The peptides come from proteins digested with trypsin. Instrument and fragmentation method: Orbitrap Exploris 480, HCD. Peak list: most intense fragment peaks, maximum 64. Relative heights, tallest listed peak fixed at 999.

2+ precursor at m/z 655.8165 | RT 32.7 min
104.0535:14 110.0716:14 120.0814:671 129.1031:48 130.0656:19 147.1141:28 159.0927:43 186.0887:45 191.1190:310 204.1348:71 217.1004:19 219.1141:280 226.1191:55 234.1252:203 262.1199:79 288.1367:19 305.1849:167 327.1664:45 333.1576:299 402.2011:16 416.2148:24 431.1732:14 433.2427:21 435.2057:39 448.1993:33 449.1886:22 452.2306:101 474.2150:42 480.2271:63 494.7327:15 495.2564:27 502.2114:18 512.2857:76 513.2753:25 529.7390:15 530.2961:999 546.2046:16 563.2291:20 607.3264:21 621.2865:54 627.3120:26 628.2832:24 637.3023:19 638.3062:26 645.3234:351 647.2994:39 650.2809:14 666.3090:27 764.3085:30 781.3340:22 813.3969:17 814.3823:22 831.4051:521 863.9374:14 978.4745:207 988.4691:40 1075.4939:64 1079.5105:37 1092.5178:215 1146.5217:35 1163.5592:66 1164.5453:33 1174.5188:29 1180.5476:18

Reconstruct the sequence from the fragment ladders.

With m/z 655.8165 and charge 2+, the precursor has a neutral mass of 1309.618 Da.

The y series goes from the C-terminus, and its starting value is water plus a proton (19.018):
y1 147.1141: +128.0963 = K
y2 204.1348: +57.0207 = G
y3 305.1849: +101.0501 = T
y4 433.2427: +128.0578 = Q
y5 530.2961: +97.0534 = P
y6 645.3234: +115.0273 = D
y7 831.4051: +186.0817 = W
y8 978.4745: +147.0694 = F
y9 1092.5178: +114.0433 = N
y10 1163.5592: +71.0414 = A
How far from the last y ion to MH+? 147.07 = F

b ladder as read from the N-terminus, with a proton (1.007) as the base:
b2 219.1141: +218.1068 = a gap consistent with A + F
b3 333.1576: +114.0435 = N
b4 480.2271: +147.0695 = F
b5 666.3090: +186.0819 = W
b6 781.3340: +115.0250 = D

matched_peptide = FANFWDPQTGK; calculated_mass = 1309.609 Da.

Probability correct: 99%
Explained peaks:
120.0814 imm. F
129.1031 y1-H2O
147.1141 y1
159.0927 imm. W
186.0887 int AN
191.1190 a2
204.1348 y2
219.1141 b2
226.1191 int PQ
234.1252 int NF-CO
262.1199 int NF
305.1849 y3
327.1664 int PQT
333.1576 b3
416.2148 y4-NH3
433.2427 y4
448.1993 int NFW
452.2306 a4
480.2271 b4
512.2857 y5-H2O
513.2753 y5-NH3
530.2961 y5
563.2291 int NFWD
627.3120 y6-H2O
645.3234 y6
647.2994 precursor-NH3^2
666.3090 b5
764.3085 b6-NH3
781.3340 b6
813.3969 y7-H2O
814.3823 y7-NH3
831.4051 y7
978.4745 y8
1075.4939 y9-NH3
1092.5178 y9
1163.5592 y10